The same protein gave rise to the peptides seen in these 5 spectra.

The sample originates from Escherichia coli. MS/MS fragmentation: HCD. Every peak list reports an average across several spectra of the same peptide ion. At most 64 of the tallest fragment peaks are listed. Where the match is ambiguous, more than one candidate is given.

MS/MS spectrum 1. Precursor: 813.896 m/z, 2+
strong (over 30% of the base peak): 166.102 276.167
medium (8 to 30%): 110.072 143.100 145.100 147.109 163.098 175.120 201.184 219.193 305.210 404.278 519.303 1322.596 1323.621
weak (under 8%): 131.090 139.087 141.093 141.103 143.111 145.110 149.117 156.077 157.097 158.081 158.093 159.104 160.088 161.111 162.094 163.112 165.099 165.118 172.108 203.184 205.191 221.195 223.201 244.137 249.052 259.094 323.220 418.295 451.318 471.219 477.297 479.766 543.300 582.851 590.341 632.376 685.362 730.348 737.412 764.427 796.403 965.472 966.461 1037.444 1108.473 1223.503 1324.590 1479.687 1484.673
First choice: [iTRAQ8plex]-VDAFC[Carbamidomethyl]GANPDTR - secure, 99%
Ions assigned: 175.120: y1, 276.167: y2, 730.348: y7, 1037.444: y9, 1108.473: y10, 1223.503: y11, 404.278: b1, 519.303: b2, 590.341: b3, 737.412: b4, 158.093: y1-NH3, 471.219: y4-NH3, 305.210: tag ion

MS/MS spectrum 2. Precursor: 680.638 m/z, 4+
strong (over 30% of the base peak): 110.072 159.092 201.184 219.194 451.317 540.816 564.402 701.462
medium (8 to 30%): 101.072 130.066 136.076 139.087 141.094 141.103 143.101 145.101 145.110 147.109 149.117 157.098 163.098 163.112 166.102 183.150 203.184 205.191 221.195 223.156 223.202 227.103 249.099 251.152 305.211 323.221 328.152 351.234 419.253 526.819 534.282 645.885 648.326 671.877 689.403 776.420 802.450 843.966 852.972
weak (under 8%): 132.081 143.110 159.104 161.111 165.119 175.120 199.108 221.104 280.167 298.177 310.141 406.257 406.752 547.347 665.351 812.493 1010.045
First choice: [iTRAQ8plex]-NDNK[iTRAQ8plex]PLSPETWQHLK[iTRAQ8plex] - secure, 99%
Ions assigned: 451.317: y1, 564.402: y2, 701.462: y3, 351.234: y3^2, 671.877: y8^2, 419.253: b1, 534.282: b2, 648.326: b3, 540.816: b4^2, 645.885: b6^2, 689.403: b7^2, 802.450: b9^2, 852.972: b10^2, 1010.045: b12^2, 812.493: y4-NH3, 406.752: y4-NH3^2, 843.966: b10-H2O^2, 199.108: internal PE-CO, 223.156: internal HL-CO, 227.103: internal PE, 251.152: internal HL, 280.167: internal PLS-H2O, 298.177: internal PLS, 310.141: internal PET-H2O, 328.152: internal PET, 547.347: internal NK[iTRAQ8plex], 101.072: Imm-Q, 110.072: Imm-H, 159.092: Imm-W, 305.211: tag ion

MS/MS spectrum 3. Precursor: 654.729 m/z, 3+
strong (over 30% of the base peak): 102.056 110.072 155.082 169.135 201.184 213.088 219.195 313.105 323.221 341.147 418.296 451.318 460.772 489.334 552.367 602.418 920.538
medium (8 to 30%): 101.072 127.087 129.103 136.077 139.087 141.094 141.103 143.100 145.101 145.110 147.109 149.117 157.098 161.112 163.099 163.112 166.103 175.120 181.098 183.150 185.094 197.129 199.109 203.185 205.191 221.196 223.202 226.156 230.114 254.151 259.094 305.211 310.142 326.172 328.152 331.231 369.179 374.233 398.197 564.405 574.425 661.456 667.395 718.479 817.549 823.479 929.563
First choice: [iTRAQ8plex]-LAIPTELPGVDTK[iTRAQ8plex] - secure, 99%
Ions assigned: 451.318: y1, 552.367: y2, 667.395: y3, 823.479: y5, 920.538: y6, 460.772: y6^2, 418.296: b1, 489.334: b2, 602.418: b3, 929.563: b6, 574.425: a3, 254.151: internal PGV, 310.142: internal PTE-H2O, 328.152: internal PTE, 369.179: internal PGVD, 102.056: Imm-E, 305.211: tag ion

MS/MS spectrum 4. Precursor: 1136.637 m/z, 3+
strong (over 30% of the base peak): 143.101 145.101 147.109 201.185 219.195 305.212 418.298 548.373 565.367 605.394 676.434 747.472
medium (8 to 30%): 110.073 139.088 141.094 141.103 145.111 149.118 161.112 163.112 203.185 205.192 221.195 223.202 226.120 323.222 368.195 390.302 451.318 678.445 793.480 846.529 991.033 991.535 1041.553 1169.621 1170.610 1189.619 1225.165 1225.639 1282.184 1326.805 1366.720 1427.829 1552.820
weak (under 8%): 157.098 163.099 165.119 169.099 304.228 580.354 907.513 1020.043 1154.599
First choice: [iTRAQ8plex]-LFIDNFDK[iTRAQ8plex]YTDTPAGAALVAAGPK[iTRAQ8plex] - secure, 99%
Ions assigned: 451.318: y1, 548.373: y2, 605.394: y3, 676.434: y4, 747.472: y5, 846.529: y6, 1326.805: y12, 1427.829: y13, 418.298: b1, 565.367: b2, 678.445: b3, 793.480: b4, 907.513: b5, 1169.621: b7, 991.033: b11^2, 1041.553: b12^2, 1189.619: b16^2, 1225.165: b17^2, 1366.720: b20^2, 390.302: a1, 141.103: internal PA-CO, 169.099: internal PA, 226.120: internal PAG, 368.195: internal PAGAA, 305.212: tag ion, 991.535: b11^2 M+1, 1170.610: b7 M+1

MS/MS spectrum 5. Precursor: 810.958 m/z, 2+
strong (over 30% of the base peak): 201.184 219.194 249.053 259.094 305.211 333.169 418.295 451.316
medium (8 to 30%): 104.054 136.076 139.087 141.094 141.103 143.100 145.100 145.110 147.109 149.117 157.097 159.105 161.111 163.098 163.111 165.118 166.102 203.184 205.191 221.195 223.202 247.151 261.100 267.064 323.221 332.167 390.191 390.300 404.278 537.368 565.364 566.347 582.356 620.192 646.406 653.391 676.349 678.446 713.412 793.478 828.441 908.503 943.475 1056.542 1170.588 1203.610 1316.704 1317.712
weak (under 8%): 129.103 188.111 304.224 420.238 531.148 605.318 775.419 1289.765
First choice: [iTRAQ8plex]-LFIDN[Deamidated]FDK[iTRAQ8plex] - secure, 99%
Ions assigned: 451.316: y1, 566.347: y2, 713.412: y3, 828.441: y4, 943.475: y5, 1056.542: y6, 1203.610: y7, 418.295: b1, 565.364: b2, 678.446: b3, 793.478: b4, 908.503: b5, 1170.588: b7, 390.300: a1, 537.368: a2, 305.211: tag ion

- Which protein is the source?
  Phosphoenolpyruvate carboxykinase (ATP) (pckA, P22259).

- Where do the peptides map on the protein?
  NDNKPLSPETWQHLK (92-106), VDAFCGANPDTR (121-132), LAIPTELPGVDTK (480-492), LFIDNFDK (516-523), LFIDNFDKYTDTPAGAALVAAGPK (516-539).

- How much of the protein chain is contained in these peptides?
  12% (64 of 540 residues).